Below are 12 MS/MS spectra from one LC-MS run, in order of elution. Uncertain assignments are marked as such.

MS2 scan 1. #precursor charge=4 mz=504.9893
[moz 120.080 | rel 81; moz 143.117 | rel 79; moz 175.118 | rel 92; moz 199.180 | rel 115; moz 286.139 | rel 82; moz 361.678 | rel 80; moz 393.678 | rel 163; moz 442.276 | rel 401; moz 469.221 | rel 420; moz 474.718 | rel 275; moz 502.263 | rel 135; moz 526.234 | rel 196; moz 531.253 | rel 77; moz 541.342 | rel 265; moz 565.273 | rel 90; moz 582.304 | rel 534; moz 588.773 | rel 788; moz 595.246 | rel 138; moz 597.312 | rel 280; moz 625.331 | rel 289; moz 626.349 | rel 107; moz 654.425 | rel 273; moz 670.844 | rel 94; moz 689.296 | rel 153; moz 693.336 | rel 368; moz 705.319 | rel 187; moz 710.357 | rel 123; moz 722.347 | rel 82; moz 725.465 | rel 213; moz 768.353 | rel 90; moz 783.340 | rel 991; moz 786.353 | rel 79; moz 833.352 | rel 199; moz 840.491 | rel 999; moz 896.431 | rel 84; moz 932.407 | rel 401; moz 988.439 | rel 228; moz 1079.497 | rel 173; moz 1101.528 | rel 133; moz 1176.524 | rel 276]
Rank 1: PFVTHHNDLDMQLYMR (highly likely)
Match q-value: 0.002
Peak labels: 120.080 immonium F; 175.118 y1; 469.221 y3; 474.718 b8 2+; 531.253 b9 2+; 565.273 y4-NH3; 582.304 b5; 588.773 b10 2+; 693.336 y5-NH3; 710.357 y5; 1176.524 b10

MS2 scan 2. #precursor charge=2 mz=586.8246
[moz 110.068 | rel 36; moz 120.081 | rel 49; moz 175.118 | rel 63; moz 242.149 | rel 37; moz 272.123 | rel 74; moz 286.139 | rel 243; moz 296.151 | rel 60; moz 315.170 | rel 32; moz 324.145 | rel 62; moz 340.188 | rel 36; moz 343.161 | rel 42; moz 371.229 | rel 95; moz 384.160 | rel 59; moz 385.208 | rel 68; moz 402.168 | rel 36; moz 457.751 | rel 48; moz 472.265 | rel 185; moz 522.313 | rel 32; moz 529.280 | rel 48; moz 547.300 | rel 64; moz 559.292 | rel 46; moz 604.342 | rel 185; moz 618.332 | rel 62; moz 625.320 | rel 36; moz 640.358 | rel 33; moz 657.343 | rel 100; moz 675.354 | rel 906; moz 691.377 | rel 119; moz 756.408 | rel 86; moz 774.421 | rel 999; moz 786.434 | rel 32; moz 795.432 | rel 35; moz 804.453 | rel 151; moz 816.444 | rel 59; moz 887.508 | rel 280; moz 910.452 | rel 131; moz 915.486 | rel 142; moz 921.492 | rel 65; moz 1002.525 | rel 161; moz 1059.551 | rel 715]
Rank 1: IGDIVGAGW[+15.9949]IR (more likely than not)
Peak labels: 175.118 y1; 286.139 b3; 385.208 int. GDIV; 472.265 y3-H2O; 547.300 y4; 618.332 y5; 675.354 y6; 774.421 y7; 887.508 y8; 1002.525 y9; 1059.551 y10

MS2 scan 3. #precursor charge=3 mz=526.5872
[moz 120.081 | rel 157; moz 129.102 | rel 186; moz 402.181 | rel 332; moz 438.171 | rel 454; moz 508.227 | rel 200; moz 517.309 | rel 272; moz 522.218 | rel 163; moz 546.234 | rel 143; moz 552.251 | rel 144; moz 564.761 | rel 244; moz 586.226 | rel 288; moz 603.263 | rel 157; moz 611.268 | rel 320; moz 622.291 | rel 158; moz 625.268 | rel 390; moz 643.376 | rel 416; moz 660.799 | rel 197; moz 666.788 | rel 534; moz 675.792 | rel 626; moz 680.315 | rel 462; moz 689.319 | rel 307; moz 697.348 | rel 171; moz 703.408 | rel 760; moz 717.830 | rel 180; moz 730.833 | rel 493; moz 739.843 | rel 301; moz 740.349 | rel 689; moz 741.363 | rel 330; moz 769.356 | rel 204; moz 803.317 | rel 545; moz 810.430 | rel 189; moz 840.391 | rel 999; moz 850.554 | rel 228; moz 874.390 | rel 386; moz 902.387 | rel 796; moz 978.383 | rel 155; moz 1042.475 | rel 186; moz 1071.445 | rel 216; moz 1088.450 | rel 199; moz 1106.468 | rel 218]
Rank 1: VTGTLSYDPALFQK and a calcium ion in place of two protons (+37.947 Da), position not fixed by the fragments (about even)
Peak labels: 120.081 immonium F; 129.102 y1-H2O; 517.309 y4-H2O; 660.799 y11 2+; 680.315 y12-H2O 2+; 689.319 y12 2+; 703.408 y6; 730.833 y13-H2O 2+; 739.843 y13 2+; 1088.450 y9-H2O; 1106.468 y9

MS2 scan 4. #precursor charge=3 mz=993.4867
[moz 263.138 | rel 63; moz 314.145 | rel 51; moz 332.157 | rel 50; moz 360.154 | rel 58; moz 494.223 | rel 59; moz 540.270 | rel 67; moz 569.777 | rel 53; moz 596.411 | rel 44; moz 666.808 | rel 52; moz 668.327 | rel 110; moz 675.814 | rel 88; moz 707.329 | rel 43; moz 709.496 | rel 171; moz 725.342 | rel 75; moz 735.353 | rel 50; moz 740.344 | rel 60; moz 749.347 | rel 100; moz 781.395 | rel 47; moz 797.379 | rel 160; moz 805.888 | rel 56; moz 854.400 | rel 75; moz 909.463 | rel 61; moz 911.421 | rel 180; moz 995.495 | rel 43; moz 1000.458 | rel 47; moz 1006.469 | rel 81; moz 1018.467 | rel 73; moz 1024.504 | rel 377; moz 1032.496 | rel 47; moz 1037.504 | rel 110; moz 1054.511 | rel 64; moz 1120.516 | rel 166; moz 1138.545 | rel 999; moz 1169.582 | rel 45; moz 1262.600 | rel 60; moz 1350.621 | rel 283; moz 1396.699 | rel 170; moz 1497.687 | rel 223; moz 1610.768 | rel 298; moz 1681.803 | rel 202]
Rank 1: WSM[+15.9949]PKWIHVEHYNLGGDKYDNELK with an M+3 precursor (less likely); or W[+15.9949]SMPKWIHVEHYNLGGDKYDNELK with an M+3 precursor (less likely); or WSMPKW[+15.9949]IHVEHYNLGGDKYDNELK with an M+3 precursor (less likely)
Peak labels under the best match: 569.777 y10 2+; 797.379 b12-NH3 2+; 805.888 b12 2+; 854.400 b13-NH3 2+; 1024.504 y8; 1138.545 y10; 1610.768 b12

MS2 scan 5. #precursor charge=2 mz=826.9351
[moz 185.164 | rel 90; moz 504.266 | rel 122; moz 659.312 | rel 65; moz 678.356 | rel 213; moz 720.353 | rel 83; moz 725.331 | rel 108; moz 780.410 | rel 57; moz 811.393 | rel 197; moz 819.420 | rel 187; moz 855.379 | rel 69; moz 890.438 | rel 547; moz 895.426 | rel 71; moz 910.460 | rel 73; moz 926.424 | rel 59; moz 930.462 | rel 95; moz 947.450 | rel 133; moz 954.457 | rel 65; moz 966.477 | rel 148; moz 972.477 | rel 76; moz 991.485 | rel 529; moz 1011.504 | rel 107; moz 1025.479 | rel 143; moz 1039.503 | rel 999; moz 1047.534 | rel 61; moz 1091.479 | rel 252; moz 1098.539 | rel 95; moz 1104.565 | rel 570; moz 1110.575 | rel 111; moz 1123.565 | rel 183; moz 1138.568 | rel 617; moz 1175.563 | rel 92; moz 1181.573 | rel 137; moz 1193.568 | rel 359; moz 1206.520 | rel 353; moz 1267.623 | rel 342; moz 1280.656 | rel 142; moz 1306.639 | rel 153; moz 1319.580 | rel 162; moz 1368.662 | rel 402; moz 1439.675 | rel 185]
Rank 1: ALVTYITPDFADVAR with an M+1 precursor (highly likely)
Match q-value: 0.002
Peak labels: 678.356 y6; 890.438 y8; 991.485 y9; 1104.565 y10; 1267.623 y11; 1368.662 y12

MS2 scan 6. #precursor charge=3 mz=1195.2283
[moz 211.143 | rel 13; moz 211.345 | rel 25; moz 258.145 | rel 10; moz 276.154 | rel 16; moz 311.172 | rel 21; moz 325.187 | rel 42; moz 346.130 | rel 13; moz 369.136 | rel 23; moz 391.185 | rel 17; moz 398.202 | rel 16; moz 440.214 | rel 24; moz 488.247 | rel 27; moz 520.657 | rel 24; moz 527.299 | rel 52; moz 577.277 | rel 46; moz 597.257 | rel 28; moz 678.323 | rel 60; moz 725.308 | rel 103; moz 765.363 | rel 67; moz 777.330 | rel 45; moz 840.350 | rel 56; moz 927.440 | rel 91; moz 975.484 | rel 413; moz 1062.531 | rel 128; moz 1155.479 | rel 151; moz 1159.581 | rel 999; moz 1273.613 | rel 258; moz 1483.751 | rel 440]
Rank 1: EGEALNEDVESPVNSLATEDPLNPSPLSTSVDEK with an M+1 precursor (more likely than not); or EGEALNEDVESPVN[+0.9840]SLATEDPLNPSPLSTSVDEK (less likely)
Peak labels under the best match: 211.143 int. PL; 258.145 y2-H2O; 276.154 y2; 325.187 int. PLN; 369.136 b4-H2O; 391.185 y3; 398.202 int. SPVN; 488.247 y9 2+; 577.277 y5; 597.257 b6-NH3; 678.323 y6; 725.308 b7-H2O; 765.363 y7; 840.350 b8-H2O; 975.484 y9; 1062.531 y10; 1155.479 b11-H2O; 1159.581 y11; 1273.613 y12; 1483.751 y14

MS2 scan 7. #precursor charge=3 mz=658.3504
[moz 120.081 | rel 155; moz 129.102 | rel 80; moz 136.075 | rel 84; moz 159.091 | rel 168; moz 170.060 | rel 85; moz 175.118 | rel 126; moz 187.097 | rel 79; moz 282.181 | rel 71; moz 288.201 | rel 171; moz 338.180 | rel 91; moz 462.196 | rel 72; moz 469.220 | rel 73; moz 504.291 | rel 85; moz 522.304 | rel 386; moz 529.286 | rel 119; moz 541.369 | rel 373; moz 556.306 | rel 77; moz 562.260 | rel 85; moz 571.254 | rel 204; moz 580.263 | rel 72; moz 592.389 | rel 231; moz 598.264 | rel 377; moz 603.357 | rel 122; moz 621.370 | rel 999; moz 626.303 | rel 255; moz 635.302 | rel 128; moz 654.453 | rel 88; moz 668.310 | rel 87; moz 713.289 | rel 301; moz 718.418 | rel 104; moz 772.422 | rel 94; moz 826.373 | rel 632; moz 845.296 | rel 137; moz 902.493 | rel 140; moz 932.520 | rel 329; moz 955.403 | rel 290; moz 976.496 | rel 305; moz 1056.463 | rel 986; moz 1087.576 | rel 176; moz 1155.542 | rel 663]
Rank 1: VHTLAVPVVTELDEMYR with an M+1 precursor (almost certain)
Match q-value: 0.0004
Peak labels: 136.075 immonium Y; 175.118 y1; 338.180 b3; 469.220 y3; 504.291 b5-H2O; 522.304 b5; 598.264 y4; 603.357 b6-H2O; 621.370 b6; 713.289 y5; 718.418 b7; 826.373 y6; 955.403 y7; 1056.463 y8; 1155.542 y9

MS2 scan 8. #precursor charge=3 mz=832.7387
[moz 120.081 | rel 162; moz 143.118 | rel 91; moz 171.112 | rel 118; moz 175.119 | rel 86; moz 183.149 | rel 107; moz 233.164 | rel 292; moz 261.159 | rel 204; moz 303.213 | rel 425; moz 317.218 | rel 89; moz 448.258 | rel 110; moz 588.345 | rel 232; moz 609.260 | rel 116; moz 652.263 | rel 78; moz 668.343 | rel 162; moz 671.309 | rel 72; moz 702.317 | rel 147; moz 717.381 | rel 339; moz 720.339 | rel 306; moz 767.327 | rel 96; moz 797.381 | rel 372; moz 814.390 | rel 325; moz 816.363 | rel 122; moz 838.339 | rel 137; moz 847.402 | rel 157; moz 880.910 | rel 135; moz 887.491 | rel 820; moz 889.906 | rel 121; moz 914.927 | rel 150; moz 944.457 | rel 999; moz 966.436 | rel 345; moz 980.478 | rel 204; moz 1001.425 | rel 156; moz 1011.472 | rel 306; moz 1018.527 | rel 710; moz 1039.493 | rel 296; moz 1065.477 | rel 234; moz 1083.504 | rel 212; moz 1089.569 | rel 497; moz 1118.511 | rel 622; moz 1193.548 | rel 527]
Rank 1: FLASGKQDEVLDNIFEGYMAVK with a sodium ion in place of a proton (+21.982 Da); the site is not settled (about even)
Peak labels: 120.081 immonium F; 233.164 a2; 261.159 b2; 317.218 y3; 448.258 y4; 668.343 y6; 720.339 b13 2+; 797.381 y7; 814.390 y14 2+; 914.927 b16 2+; 944.457 y8; 1039.493 y18 2+; 1118.511 y20 2+

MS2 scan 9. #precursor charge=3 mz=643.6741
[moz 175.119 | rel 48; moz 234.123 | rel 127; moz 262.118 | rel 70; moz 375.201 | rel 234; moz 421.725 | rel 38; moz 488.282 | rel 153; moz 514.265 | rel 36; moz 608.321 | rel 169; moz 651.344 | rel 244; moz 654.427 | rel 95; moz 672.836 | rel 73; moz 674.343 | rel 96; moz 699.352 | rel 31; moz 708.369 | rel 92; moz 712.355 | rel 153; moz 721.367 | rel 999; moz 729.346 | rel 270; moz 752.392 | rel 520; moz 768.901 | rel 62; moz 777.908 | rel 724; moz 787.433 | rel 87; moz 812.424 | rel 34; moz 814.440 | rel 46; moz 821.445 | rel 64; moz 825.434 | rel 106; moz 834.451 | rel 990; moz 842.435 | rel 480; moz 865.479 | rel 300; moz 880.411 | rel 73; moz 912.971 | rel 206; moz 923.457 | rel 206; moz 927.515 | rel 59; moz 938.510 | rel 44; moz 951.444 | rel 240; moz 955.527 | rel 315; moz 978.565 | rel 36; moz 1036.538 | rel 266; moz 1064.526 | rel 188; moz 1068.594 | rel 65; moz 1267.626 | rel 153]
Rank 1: NFLLPESGAILTYLAER plus a sodium ion in place of a proton (+21.982 Da), site not determined (highly likely)
Peak labels: 175.119 y1; 234.123 a2; 262.118 b2; 375.201 b3; 488.282 b4; 651.344 y5; 672.836 y12 2+; 712.355 y13-H2O 2+; 721.367 y13 2+; 752.392 y6; 768.901 y14-H2O 2+; 777.908 y14 2+; 825.434 y15-H2O 2+; 834.451 y15 2+; 865.479 y7; 880.411 b8; 923.457 a9; 951.444 b9; 978.565 y8; 1036.538 a10; 1064.526 b10

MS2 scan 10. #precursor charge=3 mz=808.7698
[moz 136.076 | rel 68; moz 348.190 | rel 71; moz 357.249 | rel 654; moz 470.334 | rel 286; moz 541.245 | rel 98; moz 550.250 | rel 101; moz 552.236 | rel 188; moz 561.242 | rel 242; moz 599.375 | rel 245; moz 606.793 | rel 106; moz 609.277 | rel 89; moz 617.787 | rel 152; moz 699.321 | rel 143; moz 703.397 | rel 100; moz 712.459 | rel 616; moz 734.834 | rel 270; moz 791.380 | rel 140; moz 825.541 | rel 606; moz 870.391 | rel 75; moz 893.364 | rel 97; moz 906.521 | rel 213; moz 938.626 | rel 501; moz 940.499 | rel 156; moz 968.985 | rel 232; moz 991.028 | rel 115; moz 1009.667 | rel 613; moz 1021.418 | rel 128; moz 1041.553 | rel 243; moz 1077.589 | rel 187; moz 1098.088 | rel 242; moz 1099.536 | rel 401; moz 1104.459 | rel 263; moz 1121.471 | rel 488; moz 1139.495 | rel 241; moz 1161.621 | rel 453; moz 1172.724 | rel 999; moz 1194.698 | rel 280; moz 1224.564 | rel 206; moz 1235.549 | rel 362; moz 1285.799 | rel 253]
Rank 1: QTLTTGDGNQTIYALLLELPLK + a sodium ion in place of a proton (+21.982 Da) (site open) (highly likely)
Peak labels: 136.076 immonium Y; 348.190 int. IYA; 357.249 y3; 470.334 y4; 599.375 y5; 712.459 y6; 825.541 y7; 893.364 b9-NH3; 938.626 y8; 940.499 y17 2+; 991.028 y18 2+; 1009.667 y9; 1021.418 b10-NH3; 1041.553 y19 2+; 1098.088 y20 2+; 1121.471 b11-H2O; 1139.495 b11; 1172.724 y10; 1235.549 b12-NH3; 1285.799 y11

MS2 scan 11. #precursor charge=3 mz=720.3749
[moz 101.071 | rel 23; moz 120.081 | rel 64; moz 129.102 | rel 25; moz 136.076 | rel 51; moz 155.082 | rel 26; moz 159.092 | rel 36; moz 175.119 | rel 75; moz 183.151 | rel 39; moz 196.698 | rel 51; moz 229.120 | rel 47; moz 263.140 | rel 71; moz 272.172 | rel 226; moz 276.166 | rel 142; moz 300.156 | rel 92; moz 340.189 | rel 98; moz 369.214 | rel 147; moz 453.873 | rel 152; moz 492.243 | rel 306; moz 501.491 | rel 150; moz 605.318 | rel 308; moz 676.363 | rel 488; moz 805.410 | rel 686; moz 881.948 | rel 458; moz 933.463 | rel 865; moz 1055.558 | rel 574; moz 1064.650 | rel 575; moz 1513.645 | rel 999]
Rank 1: APELLSMLQELQEALSETR with an M+1 precursor (highly likely)
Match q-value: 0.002
Peak labels: 101.071 immonium Q; 175.119 y1; 276.166 y2; 340.189 int. PEL; 492.243 y4; 605.318 y5; 676.363 y6; 805.410 y7; 933.463 y8

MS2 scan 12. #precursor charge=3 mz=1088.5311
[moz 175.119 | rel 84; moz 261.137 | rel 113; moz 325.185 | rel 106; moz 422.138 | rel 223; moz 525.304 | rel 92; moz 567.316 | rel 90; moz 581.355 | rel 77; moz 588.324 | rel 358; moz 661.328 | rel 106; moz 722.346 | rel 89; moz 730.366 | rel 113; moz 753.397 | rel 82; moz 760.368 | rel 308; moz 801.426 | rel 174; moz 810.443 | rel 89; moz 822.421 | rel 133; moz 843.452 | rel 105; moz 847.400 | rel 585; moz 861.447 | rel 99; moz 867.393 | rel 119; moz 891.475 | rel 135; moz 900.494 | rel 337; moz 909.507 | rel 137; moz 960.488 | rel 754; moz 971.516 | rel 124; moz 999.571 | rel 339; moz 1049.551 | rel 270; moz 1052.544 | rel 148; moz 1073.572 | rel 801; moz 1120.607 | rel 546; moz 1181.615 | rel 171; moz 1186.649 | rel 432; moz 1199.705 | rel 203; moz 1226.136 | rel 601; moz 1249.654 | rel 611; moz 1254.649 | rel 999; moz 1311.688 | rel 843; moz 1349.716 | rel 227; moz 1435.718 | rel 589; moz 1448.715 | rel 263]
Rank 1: QYM[+15.9949]WLFDEALQSGVEDFLILSGDHLYR with an M+2 precursor (highly likely)
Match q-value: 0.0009
Peak labels: 175.119 y1; 422.138 b3-NH3; 588.324 y4; 760.368 y6; 847.400 y7; 960.488 y8; 1073.572 y9; 1186.649 y10

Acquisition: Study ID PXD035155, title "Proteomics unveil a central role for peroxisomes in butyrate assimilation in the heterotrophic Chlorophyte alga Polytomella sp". organism=Polytomella sp. SAG 198.80. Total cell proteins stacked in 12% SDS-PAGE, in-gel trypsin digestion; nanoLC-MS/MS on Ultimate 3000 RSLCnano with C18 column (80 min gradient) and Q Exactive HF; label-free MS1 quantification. Sample conditions: strain: SAG 198.80; material: cells; medium: HBP medium with butyrate (1 gC/L); time: exponential growth phase. Digested with trypsin. Measurements were performed with Q Exactive HF as the instrument.